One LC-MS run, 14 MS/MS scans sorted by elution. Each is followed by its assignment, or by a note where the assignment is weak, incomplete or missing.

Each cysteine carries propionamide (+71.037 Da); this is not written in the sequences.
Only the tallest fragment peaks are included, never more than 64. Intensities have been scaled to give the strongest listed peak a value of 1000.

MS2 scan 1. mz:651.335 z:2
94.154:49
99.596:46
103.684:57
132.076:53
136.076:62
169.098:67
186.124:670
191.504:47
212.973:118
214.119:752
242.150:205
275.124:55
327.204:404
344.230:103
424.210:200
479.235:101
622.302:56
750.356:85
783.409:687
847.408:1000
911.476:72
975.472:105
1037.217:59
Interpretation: NVLQPGAGATM[Oxidation]AR - probable, 90%
Modifications: oxidation on M11 | Formula: C53H92N18O18S | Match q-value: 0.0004 | From protein: Acetyl-CoA acyltransferase 1 (ACAA1, Q3ZC41) | Taxon: Bos taurus
Fragment annotation: a2 (186.124), b2 (214.119), LQ internal (242.150), b3 (327.204), y9++ (424.210), y10-H2O++ (479.235), y6 (622.302), y8 (750.356), y9-CH4SO (783.409), y9 (847.408), y10-CH4SO (911.476), y10 (975.472)

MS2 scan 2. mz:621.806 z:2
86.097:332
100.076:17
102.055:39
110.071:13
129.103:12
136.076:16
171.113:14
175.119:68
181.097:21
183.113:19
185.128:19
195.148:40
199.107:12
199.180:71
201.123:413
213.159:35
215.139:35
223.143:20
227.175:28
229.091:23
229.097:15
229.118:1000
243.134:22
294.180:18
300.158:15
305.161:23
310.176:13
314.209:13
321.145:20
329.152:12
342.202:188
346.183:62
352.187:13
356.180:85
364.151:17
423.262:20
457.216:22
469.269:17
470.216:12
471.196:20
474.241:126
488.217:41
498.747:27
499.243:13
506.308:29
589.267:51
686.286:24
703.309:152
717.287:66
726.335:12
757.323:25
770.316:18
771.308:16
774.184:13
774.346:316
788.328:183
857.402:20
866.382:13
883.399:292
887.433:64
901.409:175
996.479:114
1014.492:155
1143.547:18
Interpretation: VELEGGQGP[Oxidation]GQR - outside chance, 35% / something unlisted - favoured, 65%
Fragment annotation: imm(L/I) (86.097), imm(E) (102.055), y1 (175.119), a2 (201.123), EL-CO internal (215.139), b2 (229.118), EL internal (243.134), LEG internal (300.158), a3 (314.209), b3 (342.202), y10-H2O++ (498.747), y10-NH3++ (499.243), b9-NH3 (866.382), y9 (901.409), y10-H2O (996.479), y10 (1014.492), y11 (1143.547)

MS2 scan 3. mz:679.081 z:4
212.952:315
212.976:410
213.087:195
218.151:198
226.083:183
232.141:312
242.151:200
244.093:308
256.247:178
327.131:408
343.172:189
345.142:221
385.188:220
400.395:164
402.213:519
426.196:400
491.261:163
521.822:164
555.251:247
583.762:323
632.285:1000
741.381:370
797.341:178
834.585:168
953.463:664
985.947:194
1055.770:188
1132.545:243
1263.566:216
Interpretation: LRGEPTSPDPQGTLPGPQSPHSEDGR picked at isotope +1 - probable, 90%
Modifications: none | Formula: C113H178N36O42 | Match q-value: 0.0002 | From protein: Cordon-bleu WH2 repeat protein (COBL, A0A3Q1M4R7) | Taxon: Bos taurus
Fragment annotation: y2 (232.141), RGE internal (343.172), y10++ (555.251), y11++ (583.762), y12++ (632.285), b7 (741.381), y7 (797.341), b9 (953.463), y12 (1263.566)

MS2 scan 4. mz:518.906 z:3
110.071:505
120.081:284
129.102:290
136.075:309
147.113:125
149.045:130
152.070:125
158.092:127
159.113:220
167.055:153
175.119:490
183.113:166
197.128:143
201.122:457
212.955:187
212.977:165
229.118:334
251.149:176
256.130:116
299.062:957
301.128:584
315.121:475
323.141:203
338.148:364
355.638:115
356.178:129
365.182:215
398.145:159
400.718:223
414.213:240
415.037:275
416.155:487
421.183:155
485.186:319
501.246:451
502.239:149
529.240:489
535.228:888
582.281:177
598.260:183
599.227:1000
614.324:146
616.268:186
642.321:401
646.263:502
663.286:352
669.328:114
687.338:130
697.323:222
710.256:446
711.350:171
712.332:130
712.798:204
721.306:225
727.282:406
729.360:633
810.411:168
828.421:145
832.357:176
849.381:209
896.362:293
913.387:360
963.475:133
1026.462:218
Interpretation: LDYHISVQNM[Oxidation]M[Dioxidation]R - probable, 90%
Modifications: oxidation on M10 and dioxidation on M11 | Formula: C64H103N19O22S2 | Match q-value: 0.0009 | From protein: ATP synthase peripheral stalk subunit b, mitochondrial (ATP5PB, P13619) | Taxon: Bos taurus
Fragment annotation: imm(H) (110.071), imm(Y) (136.075), y1-NH3 (158.092), y1 (175.119), a2 (201.122), b2 (229.118), HI internal (251.149), YH internal (301.128), y2 (338.148), y5-NH3++ (355.638), b6-H2O++ (356.178), b6++ (365.182), YHI internal (414.213), DYH internal (416.155), y3-CH4SO (421.183), y3 (485.186), a4 (501.246), b4 (529.240), y4-CH4SO (535.228), y4 (599.227), a5 (614.324), b5 (642.321), y5-CH4SO (663.286), y5-NH3 (710.256), b6-H2O (711.350), y11-NH3++ (712.798), y11++ (721.306), y5 (727.282), b6 (729.360), b7-H2O (810.411), b7 (828.421), y7-NH3 (896.362), y7 (913.387), y8 (1026.462)

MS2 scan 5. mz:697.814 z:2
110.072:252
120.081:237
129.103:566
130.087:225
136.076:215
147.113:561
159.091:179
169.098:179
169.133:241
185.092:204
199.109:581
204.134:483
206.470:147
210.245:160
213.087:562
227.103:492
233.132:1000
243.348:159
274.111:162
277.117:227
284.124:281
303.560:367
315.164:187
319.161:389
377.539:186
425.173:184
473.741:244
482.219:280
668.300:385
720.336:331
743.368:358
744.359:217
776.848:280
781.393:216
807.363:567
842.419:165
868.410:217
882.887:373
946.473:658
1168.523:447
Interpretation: PEGNESIWYDGK - secure, 99%
Modifications: none | Formula: C62H87N15O22 | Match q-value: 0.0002 | From protein: Dimethylglycine dehydrogenase (DMGDH, F1MDJ6) | Taxon: Bos taurus
Fragment annotation: y1-H2O (129.103), y1-NH3 (130.087), imm(Y) (136.076), y1 (147.113), imm(W) (159.091), a2 (199.109), y2 (204.134), b2 (227.103), b3 (284.124), y3 (319.161), y4 (482.219), y5 (668.300), y6 (781.393), y7 (868.410), y10 (1168.523)

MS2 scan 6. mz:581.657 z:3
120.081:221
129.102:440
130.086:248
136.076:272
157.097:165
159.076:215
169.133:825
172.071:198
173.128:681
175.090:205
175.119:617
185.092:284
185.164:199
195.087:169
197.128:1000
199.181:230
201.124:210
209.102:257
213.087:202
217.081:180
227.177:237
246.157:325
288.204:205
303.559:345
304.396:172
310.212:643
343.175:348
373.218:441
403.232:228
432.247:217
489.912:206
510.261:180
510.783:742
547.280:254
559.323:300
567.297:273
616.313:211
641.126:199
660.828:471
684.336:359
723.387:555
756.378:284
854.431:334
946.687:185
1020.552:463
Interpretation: PVLIGNEPSLGVGHPTR - secure, 99%
Modifications: none | Formula: C77H127N23O23 | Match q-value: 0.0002 | From protein: Branched-chain-amino-acid aminotransferase, mitochondrial (BCAT2, Q5EA40) | Taxon: Bos taurus
Fragment annotation: GV-CO internal (129.102), GV internal (157.097), a2 (169.133), GN internal (172.071), SL-CO internal (173.128), y1 (175.119), PS internal (185.092), GH internal (195.087), b2 (197.128), LI-CO internal (199.181), SL internal (201.124), LI internal (227.177), b3 (310.212), y3 (373.218), y10++ (510.783), y5 (567.297), y13++ (660.828), y7 (723.387)

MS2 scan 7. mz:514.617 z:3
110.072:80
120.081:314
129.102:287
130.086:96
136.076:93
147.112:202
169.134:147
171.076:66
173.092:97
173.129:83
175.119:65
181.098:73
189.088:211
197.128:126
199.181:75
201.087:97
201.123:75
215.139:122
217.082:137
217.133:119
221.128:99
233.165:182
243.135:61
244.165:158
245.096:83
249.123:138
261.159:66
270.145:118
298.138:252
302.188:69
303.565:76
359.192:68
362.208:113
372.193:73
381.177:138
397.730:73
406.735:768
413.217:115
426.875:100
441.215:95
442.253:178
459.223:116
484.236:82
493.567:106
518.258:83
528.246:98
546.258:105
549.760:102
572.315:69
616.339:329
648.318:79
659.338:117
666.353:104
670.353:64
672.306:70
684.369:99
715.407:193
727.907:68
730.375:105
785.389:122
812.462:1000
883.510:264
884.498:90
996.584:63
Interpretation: SEVT[Dehydrated]FLAPVTRPDK - favoured, 80% / something unlisted - outside chance, 20%
Fragment annotation: imm(F) (120.081), y1-H2O (129.102), y1-NH3 (130.086), y1 (147.112), PV-CO internal (169.134), VT-CO internal (173.129), a2 (189.088), PV internal (197.128), VT internal (201.123), b2 (217.082), FL-CO internal (233.165), FL internal (261.159), b3-H2O (298.138), y3 (359.192), b4-H2O (381.177), y7-H2O++ (397.730), y7++ (406.735), y8++ (442.253), EVT[Dehydrated]F internal (459.223), a5 (518.258), b5-H2O (528.246), b5 (546.258), y5 (616.339), b6 (659.338), PVTRPD internal (666.353), y6 (715.407), y13++ (727.907), b7 (730.375), y7 (812.462), y8 (883.510), y9 (996.584)

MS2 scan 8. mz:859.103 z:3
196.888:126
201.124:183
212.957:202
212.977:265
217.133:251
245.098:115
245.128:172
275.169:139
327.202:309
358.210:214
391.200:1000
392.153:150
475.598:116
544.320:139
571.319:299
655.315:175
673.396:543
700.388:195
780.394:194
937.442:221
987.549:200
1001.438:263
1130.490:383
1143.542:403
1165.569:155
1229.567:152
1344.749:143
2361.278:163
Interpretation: SKGVTVQTVSPFLVETNMTYPM[Oxidation]K picked at isotope +2 - probable, 85% / something unlisted - outside chance, 15%
Modifications: oxidation on M22 | Formula: C114H185N27O36S2 | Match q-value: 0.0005
Fragment annotation: y3-CH4SO (327.202), PFL internal (358.210), y3 (391.200), y5 (655.315), b7 (700.388), y16++ (937.442), b10 (987.549), y8 (1001.438), y9 (1130.490), y10 (1229.567), b13 (1344.749)

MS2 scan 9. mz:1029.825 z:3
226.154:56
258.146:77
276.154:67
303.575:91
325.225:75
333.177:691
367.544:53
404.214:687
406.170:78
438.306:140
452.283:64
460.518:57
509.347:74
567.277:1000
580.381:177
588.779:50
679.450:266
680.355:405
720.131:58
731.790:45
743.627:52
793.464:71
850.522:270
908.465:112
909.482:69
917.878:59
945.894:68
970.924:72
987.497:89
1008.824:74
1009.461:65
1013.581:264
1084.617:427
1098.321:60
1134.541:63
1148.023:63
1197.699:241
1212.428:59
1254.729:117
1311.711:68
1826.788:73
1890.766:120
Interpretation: no reliable match

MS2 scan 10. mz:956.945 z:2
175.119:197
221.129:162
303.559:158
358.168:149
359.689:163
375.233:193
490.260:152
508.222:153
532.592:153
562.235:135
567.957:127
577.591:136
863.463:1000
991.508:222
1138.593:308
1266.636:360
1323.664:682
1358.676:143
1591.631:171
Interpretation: M[Oxidation]GN[Deamidated]GGGVGGAFQPYLDSLR - probable, 90%
Modifications: oxidation on M1 and deamidation on N3 | Formula: C82H125N23O28S
Fragment annotation: y1 (175.119), y3 (375.233), y4 (490.260), y7 (863.463), y8 (991.508), y9 (1138.593), y11 (1266.636), y12 (1323.664)

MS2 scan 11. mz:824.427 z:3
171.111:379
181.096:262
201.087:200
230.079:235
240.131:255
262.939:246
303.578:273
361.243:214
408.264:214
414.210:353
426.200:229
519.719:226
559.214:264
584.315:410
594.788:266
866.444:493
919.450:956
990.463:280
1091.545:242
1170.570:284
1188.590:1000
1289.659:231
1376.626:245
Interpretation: GLWGLVNNAGISTPTAPNEW[Dioxidation]LTK - outside chance, 35% / something unlisted - favoured, 65%
Fragment annotation: b2 (171.111), y3 (361.243), b4 (414.210), PNEW[Dioxidation] internal (559.214), y10++ (594.788), y16++ (866.444), y7 (919.450), y9 (1091.545), y10-H2O (1170.570), y10 (1188.590), y11 (1289.659)

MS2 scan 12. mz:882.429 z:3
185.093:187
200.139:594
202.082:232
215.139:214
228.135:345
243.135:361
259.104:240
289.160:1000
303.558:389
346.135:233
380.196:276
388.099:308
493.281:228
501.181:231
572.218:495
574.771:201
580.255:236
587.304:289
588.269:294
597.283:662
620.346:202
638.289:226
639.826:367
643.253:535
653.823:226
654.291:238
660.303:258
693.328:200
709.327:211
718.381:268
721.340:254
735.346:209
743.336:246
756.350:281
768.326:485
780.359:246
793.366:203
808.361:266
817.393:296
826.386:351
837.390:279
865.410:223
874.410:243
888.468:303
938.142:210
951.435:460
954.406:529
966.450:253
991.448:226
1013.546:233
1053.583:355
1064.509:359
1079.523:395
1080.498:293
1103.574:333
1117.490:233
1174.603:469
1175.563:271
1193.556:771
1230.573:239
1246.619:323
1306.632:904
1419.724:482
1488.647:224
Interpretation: NIIAHAPNLDNIELYWNSYN[Deamidated]NR - probable, 85% / something unlisted - outside chance, 15%
Modifications: deamidation on N20 | Formula: C118H173N33O37 | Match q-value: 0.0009 | From protein: Protein NDRG2 (NDRG2, Q3ZBA8) | Taxon: Bos taurus
Fragment annotation: a2 (200.139), b2 (228.135), y2 (289.160), b11++ (587.304), b6 (620.346), y5 (654.291), y6 (768.326), y7 (954.406), y8 (1117.490), y9 (1230.573)

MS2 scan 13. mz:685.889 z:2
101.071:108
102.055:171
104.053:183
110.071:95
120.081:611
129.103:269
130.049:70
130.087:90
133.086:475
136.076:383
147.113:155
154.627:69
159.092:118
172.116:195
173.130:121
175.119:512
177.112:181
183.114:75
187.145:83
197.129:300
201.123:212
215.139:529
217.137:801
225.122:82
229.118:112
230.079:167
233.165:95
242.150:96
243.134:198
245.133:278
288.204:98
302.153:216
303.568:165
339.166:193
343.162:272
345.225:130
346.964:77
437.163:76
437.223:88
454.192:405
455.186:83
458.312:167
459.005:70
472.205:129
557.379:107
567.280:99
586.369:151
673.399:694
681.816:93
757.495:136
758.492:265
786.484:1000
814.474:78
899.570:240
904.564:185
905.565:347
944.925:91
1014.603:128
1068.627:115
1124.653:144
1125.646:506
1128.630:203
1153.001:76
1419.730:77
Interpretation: ELNDILSQLGIR - secure, 99%
Modifications: none | Formula: C59H103N17O20 | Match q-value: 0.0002
Fragment annotation: imm(Q) (101.071), a1 (102.055), y1 (175.119), a2 (215.139), b2-H2O (225.122), b2 (243.134), y2 (288.204), b3-H2O (339.166), LND internal (343.162), y3 (345.225), b4-H2O (454.192), y4 (458.312), b4 (472.205), b5-H2O (567.280), y5 (586.369), y6 (673.399), y7 (786.484), y8 (899.570), y9 (1014.603), y10 (1128.630)

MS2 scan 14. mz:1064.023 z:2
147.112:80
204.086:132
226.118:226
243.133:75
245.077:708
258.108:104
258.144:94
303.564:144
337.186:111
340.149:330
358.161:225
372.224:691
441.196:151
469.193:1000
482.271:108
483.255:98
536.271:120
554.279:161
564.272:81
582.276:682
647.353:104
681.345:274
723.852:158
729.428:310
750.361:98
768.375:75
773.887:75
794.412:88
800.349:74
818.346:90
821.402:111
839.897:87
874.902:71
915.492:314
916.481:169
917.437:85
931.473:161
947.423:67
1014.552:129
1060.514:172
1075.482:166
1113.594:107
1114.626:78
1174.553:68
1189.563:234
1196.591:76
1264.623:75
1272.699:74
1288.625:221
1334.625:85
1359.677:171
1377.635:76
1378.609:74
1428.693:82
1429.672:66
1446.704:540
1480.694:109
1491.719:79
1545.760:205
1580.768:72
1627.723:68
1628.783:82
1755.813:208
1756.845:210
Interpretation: ELDE[Dehydrated]LVSAVEEHFFQPQK - probable, 85% / something unlisted - outside chance, 15%
Modifications: dehydration on E4 | Formula: C97H143N23O31 | From protein: PGM2 protein (PGM2, A6QQ11) | Taxon: Bos taurus
Fragment annotation: y1 (147.112), QP internal (226.118), b2 (243.133), y2-NH3 (258.144), b3-H2O (340.149), b3 (358.161), y3 (372.224), a4 (441.196), b4 (469.193), y4-H2O (482.271), y4-NH3 (483.255), a5 (554.279), b5-H2O (564.272), b5 (582.276), y5 (647.353), b6 (681.345), y12++ (723.852), b7-H2O (750.361), b7 (768.375), y6 (794.412), b8-H2O (821.402), y7 (931.473), y8 (1060.514), y9 (1189.563), y10 (1288.625), y11 (1359.677), y12-H2O (1428.693), y12-NH3 (1429.672), y12 (1446.704), b13 (1480.694), y13 (1545.760), b15 (1755.813)

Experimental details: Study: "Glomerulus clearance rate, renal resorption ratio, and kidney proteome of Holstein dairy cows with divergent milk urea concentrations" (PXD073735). Sample source (organism): Bos taurus. Kidney cortex and medulla powder was lysed, separated by SDS-PAGE, and each lane cut into 10 slices for in-gel trypsin digestion. Peptides were run on EASY-nLC 1200 C18 nanoLC with a Q Exactive HF Orbitrap; slice data merged per animal. Sample conditions: strain: German Holstein; material: kidney cortex and medulla; medium: total mixed ration, 15% crude protein. Enzyme used for proteolysis: trypsin. Acquired on Q Exactive HF.